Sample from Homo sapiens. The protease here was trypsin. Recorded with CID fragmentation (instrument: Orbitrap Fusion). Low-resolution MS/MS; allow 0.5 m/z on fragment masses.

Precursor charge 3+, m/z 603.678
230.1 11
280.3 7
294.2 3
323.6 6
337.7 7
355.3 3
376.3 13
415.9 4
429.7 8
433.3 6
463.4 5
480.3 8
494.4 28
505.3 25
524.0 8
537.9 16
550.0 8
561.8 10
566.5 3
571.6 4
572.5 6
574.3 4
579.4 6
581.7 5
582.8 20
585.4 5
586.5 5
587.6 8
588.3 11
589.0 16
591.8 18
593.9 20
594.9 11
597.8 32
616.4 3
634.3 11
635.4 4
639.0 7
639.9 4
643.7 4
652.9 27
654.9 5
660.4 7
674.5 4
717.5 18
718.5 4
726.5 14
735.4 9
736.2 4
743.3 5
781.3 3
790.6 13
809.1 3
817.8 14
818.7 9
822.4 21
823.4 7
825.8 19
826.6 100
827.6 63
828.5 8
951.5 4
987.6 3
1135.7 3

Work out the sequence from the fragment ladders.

The neutral mass of the precursor (m/z 603.678, 3+) is 1808.012 Da.

Beginning at water plus a proton (19.018), read the y ions from the C-terminus:
y1 376.3: +357.3 = K(+229.16)
y2 505.3: +129.0 = E
y3 634.3: +129.0 = E
y4 735.4: +101.1 = T
y5 822.4: +87.0 = S
y6 951.5: +129.1 = E
The gap from the last y ion to the whole peptide (MH+) is 857.5, which corresponds to residues left unassigned

b ladder from the N-terminus, baseline proton = 1.007:
b2 674.5: +673.5 = a gap that may be K(+229.16) + S, after taking off the terminal +229.16 (this step gives no order)
b 987.6: +313.1 = residues left unassigned

Across the two ladders, b 674.5 to the complement of y 951.5: 184.0 = a gap that may be A + L/I, or P + S (this step gives no order)

Result: <gap 673.5><gap 184.0>ESTEEK[+229.1629], incomplete where a mass is shown.

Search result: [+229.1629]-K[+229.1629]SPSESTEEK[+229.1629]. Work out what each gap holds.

Gap 673.5 -> [+229.1629]-K[+229.1629]S (673.453)
Gap 184.0 -> PS (184.085)
The whole peptide comes to 1808.014 Da, against 1808.012 measured.

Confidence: 0.99
Ion assignments:
p-H2O+++ 597.8
b5++ 494.4
b8++ 652.9
y2 505.3
y5 822.4
b9++ or y4-H2O 717.5
b6++ 537.9
y1 376.3
y3 634.3
b7++ 588.3
y4 735.4
b4++ 429.7
b2++ 337.7
y5 isotope 823.4
b7-H2O++ 579.4
y6 951.5
y3 isotope 635.4
b2 674.5
y4 isotope 736.2
b1++ 294.2
b5 987.6
y3-H2O 616.4